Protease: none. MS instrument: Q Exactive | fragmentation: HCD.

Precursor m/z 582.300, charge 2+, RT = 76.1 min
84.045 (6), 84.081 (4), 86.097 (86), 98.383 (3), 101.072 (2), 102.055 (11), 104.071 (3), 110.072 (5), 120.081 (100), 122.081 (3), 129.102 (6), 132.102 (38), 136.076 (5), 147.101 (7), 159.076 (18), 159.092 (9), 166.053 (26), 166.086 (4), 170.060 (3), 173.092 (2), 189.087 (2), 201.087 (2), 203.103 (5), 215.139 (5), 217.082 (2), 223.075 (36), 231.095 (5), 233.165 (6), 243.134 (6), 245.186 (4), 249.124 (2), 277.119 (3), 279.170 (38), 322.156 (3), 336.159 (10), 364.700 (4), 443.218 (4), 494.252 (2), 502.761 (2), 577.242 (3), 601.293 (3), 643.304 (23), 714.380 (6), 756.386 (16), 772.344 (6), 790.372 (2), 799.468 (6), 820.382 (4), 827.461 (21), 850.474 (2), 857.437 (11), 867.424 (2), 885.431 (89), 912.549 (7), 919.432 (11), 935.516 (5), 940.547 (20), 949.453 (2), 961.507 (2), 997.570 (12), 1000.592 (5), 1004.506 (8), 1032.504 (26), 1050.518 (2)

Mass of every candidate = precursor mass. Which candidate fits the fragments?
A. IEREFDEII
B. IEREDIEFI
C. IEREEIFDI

Candidate B. Count the b and y ions that match: 7 for A, 10 for B and 4 for C.

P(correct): 99%
Fragment assignments:
m/z 132.102: y1
m/z 279.170: y2
m/z 1050.518: y8
m/z 243.134: b2
m/z 643.304: b5
m/z 322.156: b5++
m/z 756.386: b6
m/z 885.431: b7
m/z 443.218: b7++
m/z 1032.504: b8
m/z 867.424: b7-H2O
m/z 215.139: a2
m/z 857.437: a7
m/z 1004.506: a8
m/z 249.124: internal EF-CO
m/z 277.119: internal EF
m/z 84.045: Imm-E-H2O
m/z 86.097: Imm-L/I
m/z 102.055: Imm-E
m/z 120.081: Imm-F